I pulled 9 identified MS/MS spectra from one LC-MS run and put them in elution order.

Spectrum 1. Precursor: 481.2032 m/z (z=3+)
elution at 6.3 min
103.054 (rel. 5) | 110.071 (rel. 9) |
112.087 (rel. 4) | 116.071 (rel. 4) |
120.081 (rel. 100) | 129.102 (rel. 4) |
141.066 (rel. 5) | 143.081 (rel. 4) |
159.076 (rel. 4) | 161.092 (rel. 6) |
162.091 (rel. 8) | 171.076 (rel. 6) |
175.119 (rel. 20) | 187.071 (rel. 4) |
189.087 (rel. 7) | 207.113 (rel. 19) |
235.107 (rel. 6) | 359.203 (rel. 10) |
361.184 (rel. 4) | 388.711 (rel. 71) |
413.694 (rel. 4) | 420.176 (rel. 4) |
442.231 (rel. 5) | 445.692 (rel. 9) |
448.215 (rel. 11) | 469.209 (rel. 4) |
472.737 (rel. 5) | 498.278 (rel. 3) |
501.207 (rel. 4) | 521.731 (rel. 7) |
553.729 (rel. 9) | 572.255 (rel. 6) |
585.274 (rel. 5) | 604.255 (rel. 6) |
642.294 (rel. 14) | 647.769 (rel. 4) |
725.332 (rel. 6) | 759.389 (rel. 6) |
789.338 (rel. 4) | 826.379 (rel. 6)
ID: FSTSETM[Oxidation]GHSADR (high, 99%)
Ion assignments: immonium F at 120.081 | y1 at 175.119 | a2 at 207.113 | y6 at 642.294 | y4 at 448.215 | y8²⁺ at 445.692 | immonium H at 110.071 | y10²⁺ at 553.729 | int ST at 189.087 | y10-CH4SO²⁺ at 521.731 | int ST-H2O at 171.076 | y11-CH4SO²⁺ at 572.255 | y7-CH4SO at 725.332 | b2 at 235.107 | y11²⁺ at 604.255 | y8-CH4SO at 826.379 | int ST-CO at 161.092 | y5 at 585.274 | int SA-H2O at 141.066 | int AD at 187.071 | y8-CH4SO²⁺ at 413.694 | int SA at 159.076 | y12²⁺ at 647.769 | y9-H2O²⁺ at 501.207 | immonium R-NH3 at 112.087 | y3 at 361.184

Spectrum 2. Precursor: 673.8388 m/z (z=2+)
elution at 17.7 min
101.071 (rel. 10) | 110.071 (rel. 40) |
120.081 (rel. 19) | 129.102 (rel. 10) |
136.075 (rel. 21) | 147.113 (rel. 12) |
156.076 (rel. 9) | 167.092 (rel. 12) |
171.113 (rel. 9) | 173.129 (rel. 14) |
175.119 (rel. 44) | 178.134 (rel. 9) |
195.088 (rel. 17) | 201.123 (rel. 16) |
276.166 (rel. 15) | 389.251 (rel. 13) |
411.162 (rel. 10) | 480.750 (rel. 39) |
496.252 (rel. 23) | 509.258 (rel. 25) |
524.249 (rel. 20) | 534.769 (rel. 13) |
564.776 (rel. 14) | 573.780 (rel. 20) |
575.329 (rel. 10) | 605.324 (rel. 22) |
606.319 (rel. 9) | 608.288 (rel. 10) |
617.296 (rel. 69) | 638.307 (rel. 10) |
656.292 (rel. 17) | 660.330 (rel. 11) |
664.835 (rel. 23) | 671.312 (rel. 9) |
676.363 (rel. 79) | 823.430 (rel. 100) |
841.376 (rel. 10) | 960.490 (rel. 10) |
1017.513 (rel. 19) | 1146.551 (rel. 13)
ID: ISEGHFASETIR (high, 99%)
Ion assignments: y7 at 823.430 | y6 at 676.363 | y11²⁺ at 617.296 | y1 at 175.119 | immonium H at 110.071 | y8²⁺ at 480.750 | y9²⁺ at 509.258 | precursor-H2O²⁺ at 664.835 | a5 at 496.252 | y5 at 605.324 | y10²⁺ at 573.780 | b5 at 524.249 | immonium F at 120.081 | y9 at 1017.513 | int GH at 195.088 | b2 at 201.123 | y10-H2O²⁺ at 564.776 | a2 at 173.129 | y3 at 389.251 | y10 at 1146.551 | int GH-CO at 167.092 | int SEGH at 411.162 | y11-H2O²⁺ at 608.288 | y8 at 960.490 | b6 at 671.312

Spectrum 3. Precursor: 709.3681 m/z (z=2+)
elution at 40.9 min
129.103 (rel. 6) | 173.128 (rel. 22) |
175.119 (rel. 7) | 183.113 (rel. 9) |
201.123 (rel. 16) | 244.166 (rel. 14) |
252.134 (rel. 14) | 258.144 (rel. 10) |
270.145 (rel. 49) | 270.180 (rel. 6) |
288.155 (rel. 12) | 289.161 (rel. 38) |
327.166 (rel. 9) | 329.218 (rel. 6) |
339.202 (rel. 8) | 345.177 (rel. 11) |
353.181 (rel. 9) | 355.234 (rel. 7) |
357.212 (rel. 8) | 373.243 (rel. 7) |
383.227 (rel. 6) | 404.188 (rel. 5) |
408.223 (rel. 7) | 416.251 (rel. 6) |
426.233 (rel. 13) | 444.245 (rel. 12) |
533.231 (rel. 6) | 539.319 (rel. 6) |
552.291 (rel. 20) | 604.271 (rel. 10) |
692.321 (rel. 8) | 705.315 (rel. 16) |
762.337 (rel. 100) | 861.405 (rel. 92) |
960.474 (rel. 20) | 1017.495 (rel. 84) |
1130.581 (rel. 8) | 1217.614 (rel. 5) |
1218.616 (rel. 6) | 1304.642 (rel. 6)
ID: ISSIGVVGTAEDNR (high, 99%)
Ion assignments: y7 at 762.337 | y8 at 861.405 | y10 at 1017.495 | b3-H2O at 270.145 | y2 at 289.161 | a2 at 173.128 | y9 at 960.474 | b2 at 201.123 | y6 at 705.315 | b3 at 288.155 | int SSIG at 345.177 | int SIG at 258.144 | y5 at 604.271 | b2-H2O at 183.113 | y11 at 1130.581 | int SIGV at 357.212 | y1 at 175.119 | y13 at 1304.642 | b6-H2O at 539.319 | b4-H2O at 383.227 | int IGV at 270.180 | y12 iso1 at 1218.616 | y4 at 533.231 | y12 at 1217.614 | y3 at 404.188

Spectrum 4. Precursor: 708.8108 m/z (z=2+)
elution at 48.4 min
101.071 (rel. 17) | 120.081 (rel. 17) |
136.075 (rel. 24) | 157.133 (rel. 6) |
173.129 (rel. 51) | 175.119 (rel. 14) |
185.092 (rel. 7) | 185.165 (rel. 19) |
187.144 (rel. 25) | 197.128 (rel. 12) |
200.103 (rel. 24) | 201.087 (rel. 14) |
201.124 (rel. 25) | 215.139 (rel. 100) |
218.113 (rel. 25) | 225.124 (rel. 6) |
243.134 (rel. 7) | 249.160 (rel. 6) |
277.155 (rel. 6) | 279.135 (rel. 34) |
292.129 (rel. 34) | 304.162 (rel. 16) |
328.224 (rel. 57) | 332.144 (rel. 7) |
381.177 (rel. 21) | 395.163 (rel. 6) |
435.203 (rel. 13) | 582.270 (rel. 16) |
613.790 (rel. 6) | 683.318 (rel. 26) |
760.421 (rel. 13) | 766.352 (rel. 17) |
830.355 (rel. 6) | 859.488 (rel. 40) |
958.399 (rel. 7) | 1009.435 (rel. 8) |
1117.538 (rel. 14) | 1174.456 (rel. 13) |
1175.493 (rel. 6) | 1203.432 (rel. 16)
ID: ELTDQM[Oxidation]TFMER (high, 99%)
Ion assignments: a2 at 215.139 | y5 at 683.318 | y6-CH4SO at 766.352 | immonium F at 120.081 | immonium Q at 101.071 | y2 at 304.162 | y4 at 582.270 | y1 at 175.119 | y3 at 435.203 | y8-CH4SO at 1009.435 | b2 at 243.134 | y6 at 830.355 | b2-H2O at 225.124

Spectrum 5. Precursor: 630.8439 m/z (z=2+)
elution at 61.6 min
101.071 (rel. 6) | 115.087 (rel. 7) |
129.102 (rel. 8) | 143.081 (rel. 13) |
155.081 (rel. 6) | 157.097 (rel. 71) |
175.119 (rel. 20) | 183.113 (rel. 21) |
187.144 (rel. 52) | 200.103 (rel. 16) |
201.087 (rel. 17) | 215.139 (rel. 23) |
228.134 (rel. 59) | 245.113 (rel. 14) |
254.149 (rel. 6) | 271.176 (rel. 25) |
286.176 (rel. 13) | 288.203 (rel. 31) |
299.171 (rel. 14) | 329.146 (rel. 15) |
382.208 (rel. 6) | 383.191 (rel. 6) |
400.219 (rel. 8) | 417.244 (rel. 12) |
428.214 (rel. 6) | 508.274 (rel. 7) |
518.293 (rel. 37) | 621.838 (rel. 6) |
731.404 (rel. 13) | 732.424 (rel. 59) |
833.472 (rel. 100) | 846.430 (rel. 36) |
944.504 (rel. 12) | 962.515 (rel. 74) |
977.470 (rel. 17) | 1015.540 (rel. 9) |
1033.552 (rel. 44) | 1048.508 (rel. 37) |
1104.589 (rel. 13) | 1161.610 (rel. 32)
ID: VGAAETTLTELR (high, 99%)
Ion assignments: y7 at 833.472 | y8 at 962.515 | b2 at 157.097 | b3 at 228.134 | y6 at 732.424 | int TL-CO at 187.144 | y9 at 1033.552 | y4 at 518.293 | y11 at 1161.610 | y2 at 288.203 | y2-NH3 at 271.176 | int TL at 215.139 | y1 at 175.119 | int AE at 201.087 | int GAA at 200.103 | int GAAE at 329.146 | b4 at 299.171 | y10 at 1104.589 | int AA at 143.081 | y8-H2O at 944.504 | y3 at 417.244 | y9-H2O at 1015.540 | a2 at 129.102 | y3-NH3 at 400.219 | y9-H2O²⁺ at 508.274 | int AA-CO at 115.087 | precursor-H2O²⁺ at 621.838 | b5 at 428.214

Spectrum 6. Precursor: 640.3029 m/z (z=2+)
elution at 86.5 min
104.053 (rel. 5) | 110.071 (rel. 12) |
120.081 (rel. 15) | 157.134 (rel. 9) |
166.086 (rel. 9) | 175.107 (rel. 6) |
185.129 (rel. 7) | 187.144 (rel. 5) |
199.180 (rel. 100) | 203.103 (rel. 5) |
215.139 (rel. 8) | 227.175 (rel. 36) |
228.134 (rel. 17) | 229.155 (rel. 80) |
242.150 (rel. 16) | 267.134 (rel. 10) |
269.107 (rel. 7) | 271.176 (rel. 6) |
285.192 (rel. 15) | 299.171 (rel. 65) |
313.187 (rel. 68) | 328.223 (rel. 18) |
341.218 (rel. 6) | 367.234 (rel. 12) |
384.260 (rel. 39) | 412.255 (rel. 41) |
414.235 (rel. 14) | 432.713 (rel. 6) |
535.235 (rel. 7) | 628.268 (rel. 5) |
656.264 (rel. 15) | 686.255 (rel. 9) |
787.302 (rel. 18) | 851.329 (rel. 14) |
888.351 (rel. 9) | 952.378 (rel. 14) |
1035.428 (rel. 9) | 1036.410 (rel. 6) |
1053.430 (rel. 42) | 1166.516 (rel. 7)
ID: LLTTNSDHMTF (high, 99%)
Ion assignments: a2 at 199.180 | y9 at 1053.430 | b2 at 227.175 | b3 at 328.223 | immonium F at 120.081 | y8 at 952.378 | y7 at 851.329 | immonium H at 110.071 | y2 at 267.134 | y1 at 166.086 | y9-H2O at 1035.428 | y10 at 1166.516 | y4 at 535.235 | y9-NH3 at 1036.410 | b8-H2O²⁺ at 432.713 | immonium M at 104.053

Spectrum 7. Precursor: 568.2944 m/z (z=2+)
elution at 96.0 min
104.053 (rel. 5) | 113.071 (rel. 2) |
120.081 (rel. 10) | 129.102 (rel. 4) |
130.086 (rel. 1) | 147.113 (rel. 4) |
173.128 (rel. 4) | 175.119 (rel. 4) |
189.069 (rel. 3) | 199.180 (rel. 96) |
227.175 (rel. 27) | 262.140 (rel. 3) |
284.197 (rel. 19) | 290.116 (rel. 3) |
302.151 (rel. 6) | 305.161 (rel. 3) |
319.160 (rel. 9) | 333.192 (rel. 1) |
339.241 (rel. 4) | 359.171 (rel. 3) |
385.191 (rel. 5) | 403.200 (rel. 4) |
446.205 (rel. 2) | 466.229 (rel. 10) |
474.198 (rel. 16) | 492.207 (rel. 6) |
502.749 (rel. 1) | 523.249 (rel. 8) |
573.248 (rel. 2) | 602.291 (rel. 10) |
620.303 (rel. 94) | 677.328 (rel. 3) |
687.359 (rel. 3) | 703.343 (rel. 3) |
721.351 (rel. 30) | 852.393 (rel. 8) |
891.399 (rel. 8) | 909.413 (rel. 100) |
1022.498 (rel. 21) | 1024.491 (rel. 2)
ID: ILGMTPGFGDK (high, 99%)
Ion assignments: y9 at 909.413 | a2 at 199.180 | y6 at 620.303 | y7 at 721.351 | b2 at 227.175 | y10 at 1022.498 | b3 at 284.197 | int PGFGD at 474.198 | immonium F at 120.081 | y4 at 466.229 | y6-H2O at 602.291 | y3 at 319.160 | y5 at 523.249 | y8 at 852.393 | y9-H2O at 891.399 | int LGM at 302.151 | immonium M at 104.053 | y1 at 147.113 | int LGMT at 403.200 | y1-H2O at 129.102 | int GMT at 290.116 | y7-H2O at 703.343 | int PGFG at 359.171 | y2 at 262.140 | int GM at 189.069 | y9-H2O²⁺ at 446.205 | y1-NH3 at 130.086 | y10-H2O²⁺ at 502.749

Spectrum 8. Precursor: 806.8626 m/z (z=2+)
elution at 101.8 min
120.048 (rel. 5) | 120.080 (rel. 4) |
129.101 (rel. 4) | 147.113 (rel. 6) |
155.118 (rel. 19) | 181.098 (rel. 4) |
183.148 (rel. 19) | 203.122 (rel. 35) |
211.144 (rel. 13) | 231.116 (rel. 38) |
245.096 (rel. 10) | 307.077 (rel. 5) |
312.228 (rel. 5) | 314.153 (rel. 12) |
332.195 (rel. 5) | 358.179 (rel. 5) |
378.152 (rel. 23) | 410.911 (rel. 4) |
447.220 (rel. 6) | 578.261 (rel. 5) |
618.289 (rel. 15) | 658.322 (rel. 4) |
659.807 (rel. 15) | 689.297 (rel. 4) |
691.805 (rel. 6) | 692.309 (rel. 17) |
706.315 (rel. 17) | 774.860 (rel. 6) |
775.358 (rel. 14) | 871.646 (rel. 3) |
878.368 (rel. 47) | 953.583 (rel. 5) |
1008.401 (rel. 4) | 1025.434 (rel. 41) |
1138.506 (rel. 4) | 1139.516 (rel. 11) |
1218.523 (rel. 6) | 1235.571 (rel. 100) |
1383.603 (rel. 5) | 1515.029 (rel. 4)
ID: VMM[Oxidation]PLFGDQMDNAK (high, 99%)
Ion assignments: y11 at 1235.571 | y8 at 878.368 | y9 at 1025.434 | b2 at 231.116 | a2 at 203.122 | b3 at 378.152 | int PL-CO at 183.148 | y6 at 706.315 | y11²⁺ at 618.289 | y12-CH4SO²⁺ at 659.807 | int PL at 211.144 | b3-CH4SO at 314.153 | int M[Oxidation]P at 245.096 | y4 at 447.220 | y12²⁺ at 691.805 | y1 at 147.113 | precursor-CH4SO²⁺ at 774.860 | int M[Oxidation]PL at 358.179 | y5 at 578.261 | y3 at 332.195 | y9-NH3 at 1008.401 | immonium F at 120.080 | y6-NH3 at 689.297 | y1-H2O at 129.101 | int PLFGDQ at 658.322

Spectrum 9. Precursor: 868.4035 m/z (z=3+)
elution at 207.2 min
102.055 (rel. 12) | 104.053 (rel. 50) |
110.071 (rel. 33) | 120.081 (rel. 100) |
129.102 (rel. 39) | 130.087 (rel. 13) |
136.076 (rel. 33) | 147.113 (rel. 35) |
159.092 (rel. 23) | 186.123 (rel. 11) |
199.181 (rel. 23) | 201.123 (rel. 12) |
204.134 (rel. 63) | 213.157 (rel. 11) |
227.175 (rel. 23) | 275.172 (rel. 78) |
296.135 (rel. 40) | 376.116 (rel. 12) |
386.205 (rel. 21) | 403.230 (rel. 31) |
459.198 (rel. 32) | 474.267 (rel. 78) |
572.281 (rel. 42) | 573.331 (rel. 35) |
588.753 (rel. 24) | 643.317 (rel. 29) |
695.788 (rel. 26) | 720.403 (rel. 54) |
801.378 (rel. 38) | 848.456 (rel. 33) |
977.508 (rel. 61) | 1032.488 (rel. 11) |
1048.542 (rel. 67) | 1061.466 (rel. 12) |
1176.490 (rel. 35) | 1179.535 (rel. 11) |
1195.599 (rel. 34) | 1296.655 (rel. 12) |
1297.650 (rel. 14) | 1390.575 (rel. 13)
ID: SAHYIAGTMEDMTFAEQFVAQAGK (high, 99%)
Ion assignments: immonium F at 120.081 | y3 at 275.172 | y5 at 474.267 | y10 at 1048.542 | y2 at 204.134 | y9 at 977.508 | y7 at 720.403 | immonium M at 104.053 | b5 at 572.281 | b3 at 296.135 | y1-H2O at 129.102 | b8 at 801.378 | y6 at 573.331 | b11 at 1176.490 | y1 at 147.113 | y11 at 1195.599 | immonium H at 110.071 | y8 at 848.456 | immonium Y at 136.076 | b4 at 459.198 | y4 at 403.230 | b6 at 643.317 | b13-H2O²⁺ at 695.788 | b11²⁺ at 588.753 | y4-NH3 at 386.205 | y12 iso1 at 1297.650 | y1-NH3 at 130.087 | b13-H2O at 1390.575 | immonium E at 102.055 | int MED at 376.116 | y12 at 1296.655 | b10 at 1061.466 | y2-H2O at 186.123

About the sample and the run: Sample organism: Homo sapiens. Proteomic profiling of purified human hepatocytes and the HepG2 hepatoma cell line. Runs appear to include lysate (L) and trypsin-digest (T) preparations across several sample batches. Fragmentation: HCD.